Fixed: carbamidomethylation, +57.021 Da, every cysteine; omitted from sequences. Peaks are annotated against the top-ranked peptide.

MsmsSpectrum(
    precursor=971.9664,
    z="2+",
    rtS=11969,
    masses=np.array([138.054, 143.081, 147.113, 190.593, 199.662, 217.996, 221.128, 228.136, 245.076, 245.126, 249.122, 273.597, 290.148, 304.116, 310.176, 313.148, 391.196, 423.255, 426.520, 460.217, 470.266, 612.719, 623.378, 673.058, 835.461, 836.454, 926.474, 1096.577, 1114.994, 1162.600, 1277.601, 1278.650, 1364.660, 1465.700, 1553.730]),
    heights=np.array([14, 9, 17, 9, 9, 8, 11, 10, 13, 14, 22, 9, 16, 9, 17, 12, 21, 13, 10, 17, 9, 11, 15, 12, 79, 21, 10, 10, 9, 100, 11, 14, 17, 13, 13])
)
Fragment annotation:
mz,ion
147.113,y1+
310.176,y2+
423.255,y3+
623.378,y5+
835.461,y7+
1162.600,y10+
1277.601,y11+
1364.660,y12+
1465.700,y13+
143.081,b2+
290.148,b3+
391.196,b4+
460.217,b5-H2O+
221.128,int(FT-CO)
249.122,int(FT)
304.116,int(TSD)
Best hit: AAFTSTSDPTEPDSIIYK
Chance of being right: 0.99
Competing matches: -
Formula: C86H131N19O32
Calculated monoisotopic mass: 1941.9208 Da
Precursor error: -1.3 ppm
Intensity explained: 64%
Protein: Diacylglycerol kinase (TRIADDRAFT_52046, B3RLL6)
Protein positions: 409-426
Residues the ladder does not order: P9-E11, P12-D13, S14-I15

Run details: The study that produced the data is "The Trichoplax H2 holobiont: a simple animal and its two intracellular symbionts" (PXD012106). The material is from Trichoplax sp. H2. Recorded for this sample: material: whole animals. Enzyme used for proteolysis: trypsin. Instrument and fragmentation method: Q Exactive, HCD.